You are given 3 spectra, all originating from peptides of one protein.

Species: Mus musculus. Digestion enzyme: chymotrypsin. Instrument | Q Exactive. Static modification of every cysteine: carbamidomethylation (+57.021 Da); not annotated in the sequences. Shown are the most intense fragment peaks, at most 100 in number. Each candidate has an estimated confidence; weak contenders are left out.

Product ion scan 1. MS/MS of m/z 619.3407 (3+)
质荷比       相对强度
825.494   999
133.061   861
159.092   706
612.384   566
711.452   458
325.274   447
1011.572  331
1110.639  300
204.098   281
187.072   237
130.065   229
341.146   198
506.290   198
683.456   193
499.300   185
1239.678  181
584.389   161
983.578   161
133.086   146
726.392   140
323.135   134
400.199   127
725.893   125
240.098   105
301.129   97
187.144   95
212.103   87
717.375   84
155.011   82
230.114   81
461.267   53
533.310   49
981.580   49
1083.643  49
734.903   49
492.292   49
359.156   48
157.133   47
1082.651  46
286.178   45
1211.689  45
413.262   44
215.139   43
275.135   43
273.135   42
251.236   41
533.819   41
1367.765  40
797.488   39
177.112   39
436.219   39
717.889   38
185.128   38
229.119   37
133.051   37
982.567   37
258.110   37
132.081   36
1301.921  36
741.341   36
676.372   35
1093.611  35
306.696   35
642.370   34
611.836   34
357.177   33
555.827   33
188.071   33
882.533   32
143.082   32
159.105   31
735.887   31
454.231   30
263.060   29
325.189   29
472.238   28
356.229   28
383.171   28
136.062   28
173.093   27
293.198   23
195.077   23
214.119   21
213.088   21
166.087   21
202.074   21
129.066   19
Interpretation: ARVTALVNWVQ(deam)QTLAAN
Confidence in the match: 0.90
Also possible: ARVTALVNWVQQ(deam)TLAAN [0.10]
Localization is not certain.
Fragment ions for the leading candidate: y1 = 133.061; int. AA = 143.082; int. AL-CO = 157.133; W immonium = 159.092; int. TA = 173.093; int. AL = 185.128; y2-NH3 = 187.072; int. TL-CO = 187.144; y2 = 204.098; int. QT-H2O = 212.103; int. VN = 214.119; int. TL = 215.139; int. VQ(deam) = 229.119; int. QT = 230.114; y3-NH3 = 258.110; int. NW-CO = 273.135; y3 = 275.135; int. TAL = 286.178; int. NW = 301.129; b6++ = 306.696; int. Q(deam)QT-H2O = 341.146; b7++ = 356.229; int. VQ(deam)Q = 357.177; int. Q(deam)QT = 359.156; int. VNW = 400.199; y5-NH3 = 472.238; b5 = 499.300; b9++ = 506.290; b10++ = 555.827; a6 = 584.389; b11-NH3++ = 611.836; b6 = 612.384; a7 = 683.456; b7 = 711.452; b13-H2O++ = 725.893; b13-NH3++ = 726.392; b13++ = 734.903; b8 = 825.494; a9 = 983.578; b9 = 1011.572; a10 = 1082.651; b10-NH3 = 1093.611; b10 = 1110.639; a11 = 1211.689; b11 = 1239.678; b12 = 1367.765

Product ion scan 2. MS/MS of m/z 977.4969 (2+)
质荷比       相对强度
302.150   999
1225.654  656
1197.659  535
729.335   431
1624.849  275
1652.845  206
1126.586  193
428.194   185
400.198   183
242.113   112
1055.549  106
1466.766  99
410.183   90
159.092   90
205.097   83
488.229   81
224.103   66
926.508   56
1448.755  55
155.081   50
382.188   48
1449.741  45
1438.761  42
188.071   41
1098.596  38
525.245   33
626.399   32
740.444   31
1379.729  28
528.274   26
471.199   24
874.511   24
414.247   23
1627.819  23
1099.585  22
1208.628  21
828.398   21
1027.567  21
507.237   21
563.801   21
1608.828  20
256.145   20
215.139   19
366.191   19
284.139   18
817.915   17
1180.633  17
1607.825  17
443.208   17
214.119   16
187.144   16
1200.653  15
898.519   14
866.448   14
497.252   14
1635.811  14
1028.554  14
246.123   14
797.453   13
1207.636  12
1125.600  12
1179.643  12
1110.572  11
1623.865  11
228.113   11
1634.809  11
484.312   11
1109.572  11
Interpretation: GLSRIVNGEEAVPGSWPW
Confidence in the match: 0.99
Also possible: none found
Fragment ions: int. PG = 155.081; W immonium = 159.092; y1 = 205.097; int. VN = 214.119; int. PGS-H2O = 224.103; int. PGS = 242.113; y2-H2O = 284.139; y2 = 302.150; b4 = 414.247; int. PGSW = 428.194; y3 = 488.229; int. PGSWP = 525.245; b10++ = 528.274; b11++ = 563.801; b6 = 626.399; y6 = 729.335; b7 = 740.444; b16-H2O++ = 817.915; y7 = 828.398; b17-H2O++ = 866.448; b9 = 926.508; b10 = 1055.549; a11 = 1098.596; b11 = 1126.586; a12 = 1197.659; b12-H2O = 1207.636; b12-NH3 = 1208.628; b12 = 1225.654; b14 = 1379.729; a15 = 1438.761; b15-H2O = 1448.755; b15-NH3 = 1449.741; b15 = 1466.766; a16 = 1624.849; b16-NH3 = 1635.811; b16 = 1652.845

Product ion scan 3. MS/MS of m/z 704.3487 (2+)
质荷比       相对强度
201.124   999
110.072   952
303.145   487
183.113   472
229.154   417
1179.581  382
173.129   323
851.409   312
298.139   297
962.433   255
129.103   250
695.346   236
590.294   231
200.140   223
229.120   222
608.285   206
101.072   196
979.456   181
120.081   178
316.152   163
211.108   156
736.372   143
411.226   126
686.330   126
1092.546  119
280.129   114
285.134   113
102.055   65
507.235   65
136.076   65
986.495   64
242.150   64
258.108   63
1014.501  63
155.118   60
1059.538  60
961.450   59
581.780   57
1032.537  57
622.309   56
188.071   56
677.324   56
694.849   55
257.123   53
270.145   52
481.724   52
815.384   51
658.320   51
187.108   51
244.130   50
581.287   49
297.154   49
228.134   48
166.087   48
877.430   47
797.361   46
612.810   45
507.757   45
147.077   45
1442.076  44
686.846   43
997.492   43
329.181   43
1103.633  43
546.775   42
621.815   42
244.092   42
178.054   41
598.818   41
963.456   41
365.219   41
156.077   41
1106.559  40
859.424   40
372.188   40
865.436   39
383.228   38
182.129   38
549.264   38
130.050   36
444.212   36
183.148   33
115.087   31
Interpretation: Q(deam)VSLQDKTGFHF
Confidence in the match: 0.99
Also possible: none found
Fragment ions: Q immonium = 101.072; a1 = 102.055; H immonium = 110.072; F immonium = 120.081; y1 = 166.087; int. VS = 187.108; a2 = 201.124; b2-H2O = 211.108; b2 = 229.120; int. LQ = 242.150; int. QD = 244.092; int. DK = 244.130; y2-H2O = 285.134; b3-H2O = 298.139; y2 = 303.145; b3 = 316.152; int. SLQ = 329.181; int. QDK = 372.188; b4-H2O = 411.226; int. SLQD = 444.212; y8-NH3++ = 481.724; y4 = 507.235; y9++ = 546.775; y10-H2O++ = 581.287; y10-NH3++ = 581.780; y10++ = 590.294; y5 = 608.285; b11-H2O++ = 612.810; b11++ = 621.815; precursor-H2O++ = 695.346; y6 = 736.372; y7 = 851.409; y8-H2O = 961.450; y8-NH3 = 962.433; y8 = 979.456; y9 = 1092.546; y10 = 1179.581

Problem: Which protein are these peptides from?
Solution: Chymotrypsinogen A (P00766, Bos taurus).

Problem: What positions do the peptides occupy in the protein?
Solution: GLSRIVNGEEAVPGSWPW (12-29), QVSLQDKTGFHF (30-41), ARVTALVNWVQQTLAAN (229-245).

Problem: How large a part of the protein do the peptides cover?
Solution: They cover 47 of 245 residues (19%).